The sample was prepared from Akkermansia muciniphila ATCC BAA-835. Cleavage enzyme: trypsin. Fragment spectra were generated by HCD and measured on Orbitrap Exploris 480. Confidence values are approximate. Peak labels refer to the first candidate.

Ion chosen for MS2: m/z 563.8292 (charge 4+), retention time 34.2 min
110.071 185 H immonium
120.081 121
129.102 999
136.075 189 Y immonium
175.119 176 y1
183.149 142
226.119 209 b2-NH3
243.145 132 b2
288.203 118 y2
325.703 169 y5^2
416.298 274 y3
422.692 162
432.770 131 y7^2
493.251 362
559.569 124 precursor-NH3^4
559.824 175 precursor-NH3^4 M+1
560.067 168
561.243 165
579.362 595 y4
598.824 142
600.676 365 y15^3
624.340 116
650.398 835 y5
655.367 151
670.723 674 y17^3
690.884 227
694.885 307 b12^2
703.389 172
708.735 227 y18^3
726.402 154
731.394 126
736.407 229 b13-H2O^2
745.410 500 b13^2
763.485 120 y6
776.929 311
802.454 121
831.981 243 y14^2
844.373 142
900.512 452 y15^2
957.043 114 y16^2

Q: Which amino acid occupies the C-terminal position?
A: R (arginine).

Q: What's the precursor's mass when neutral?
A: A neutral mass of 2251.288 Da follows from (m/z − 1.00728) × 4.

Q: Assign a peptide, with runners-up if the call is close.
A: KNPLHALRELTDTLAYKIR
Confidence: very high, 99%
Other possibilities: none